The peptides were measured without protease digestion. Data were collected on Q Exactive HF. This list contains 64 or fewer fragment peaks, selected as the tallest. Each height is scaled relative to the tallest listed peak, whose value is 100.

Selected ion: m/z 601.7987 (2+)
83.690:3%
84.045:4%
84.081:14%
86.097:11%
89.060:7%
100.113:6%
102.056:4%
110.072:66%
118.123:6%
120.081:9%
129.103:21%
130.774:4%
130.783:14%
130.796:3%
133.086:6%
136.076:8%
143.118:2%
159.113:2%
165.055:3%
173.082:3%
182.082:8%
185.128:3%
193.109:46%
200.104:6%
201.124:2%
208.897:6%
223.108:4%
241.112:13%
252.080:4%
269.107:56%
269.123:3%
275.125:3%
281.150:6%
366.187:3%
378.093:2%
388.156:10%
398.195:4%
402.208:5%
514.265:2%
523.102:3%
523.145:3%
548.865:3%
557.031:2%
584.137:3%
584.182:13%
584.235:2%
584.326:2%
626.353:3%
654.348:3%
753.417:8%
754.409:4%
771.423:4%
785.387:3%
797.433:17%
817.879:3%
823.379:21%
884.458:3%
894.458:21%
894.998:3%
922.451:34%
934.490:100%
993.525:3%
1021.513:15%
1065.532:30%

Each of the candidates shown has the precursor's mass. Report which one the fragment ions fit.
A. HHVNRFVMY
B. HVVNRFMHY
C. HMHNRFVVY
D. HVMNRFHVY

C
Matched fragment ions of the b and y series: 4 for A, 5 for B, 9 for C and 6 for D.

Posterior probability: 0.99
Explained peaks: 182.082 y1; 281.150 y2; 797.433 y6; 934.490 y7; 1065.532 y8; 269.107 b2; 823.379 b6; 922.451 b7; 1021.513 b8; 388.156 b3-18; 241.112 a2; 894.458 a7; 993.525 a8; 110.072 immonium H; 120.081 immonium F; 136.076 immonium Y